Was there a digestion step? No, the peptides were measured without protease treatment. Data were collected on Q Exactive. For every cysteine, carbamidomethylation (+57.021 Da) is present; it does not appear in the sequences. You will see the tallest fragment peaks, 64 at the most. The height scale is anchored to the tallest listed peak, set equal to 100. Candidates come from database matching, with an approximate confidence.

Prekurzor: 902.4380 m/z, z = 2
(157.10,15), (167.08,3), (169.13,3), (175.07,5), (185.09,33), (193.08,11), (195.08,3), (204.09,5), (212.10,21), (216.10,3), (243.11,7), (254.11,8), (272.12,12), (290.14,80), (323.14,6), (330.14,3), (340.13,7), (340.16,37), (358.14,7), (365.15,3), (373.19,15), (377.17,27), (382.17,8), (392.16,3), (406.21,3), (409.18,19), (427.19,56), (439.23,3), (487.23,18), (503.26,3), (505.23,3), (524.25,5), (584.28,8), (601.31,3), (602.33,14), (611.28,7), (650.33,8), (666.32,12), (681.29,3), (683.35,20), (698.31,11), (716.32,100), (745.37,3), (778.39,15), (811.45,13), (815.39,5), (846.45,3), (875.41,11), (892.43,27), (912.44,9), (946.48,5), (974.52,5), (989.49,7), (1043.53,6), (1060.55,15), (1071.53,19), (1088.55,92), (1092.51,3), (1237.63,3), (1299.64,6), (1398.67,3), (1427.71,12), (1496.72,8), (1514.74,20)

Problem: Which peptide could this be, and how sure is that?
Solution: GGYKPFQNPVPNQSPSS (firm)

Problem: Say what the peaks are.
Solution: 157.10: int(SP-28); 167.08: int(SP-18); 175.07: y2-18; 185.09: int(SP); 193.08: y2; 212.10: int(NP); 216.10: int(QS); 243.11: int(QN); 272.12: y3-18; 290.14: y3; 330.14: int(NQS); 340.16: int(QNP); 373.19: int(PFQ); 377.17: y4; 406.21: b4; 427.19: int(PNQS); 439.23: int(QNPV); 487.23: int(PFQN); 503.26: b5; 505.23: y5; 524.25: int(PNQSP); 584.28: int(PFQNP); 611.28: int(PNQSPS); 650.33: b6; 683.35: int(PFQNPV); 698.31: y7-18; 716.32: y7; 778.39: b7; 815.39: y8; 875.41: b8-17; 892.43: b8; 912.44: y9; 989.49: b9; 1060.55: a10; 1071.53: b10-17; 1088.55: b10; 1299.64: b12; 1398.67: y13; 1427.71: b13; 1496.72: b14-18; 1514.74: b14

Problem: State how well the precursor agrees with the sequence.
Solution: Theory gives m/z 902.4367; the error is then +1.5 ppm.

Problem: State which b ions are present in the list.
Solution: b4, b5, b6, b7, b8, b9, b10, b12, b13 and b14.

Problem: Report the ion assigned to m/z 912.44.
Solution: Assignment for m/z 912.44: y9, i.e. the last 9 residues (PVPNQSPSS), charge 1+.

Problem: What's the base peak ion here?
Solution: The peak at m/z 716.32 is y7: the last 7 residues (PNQSPSS), charge 1+.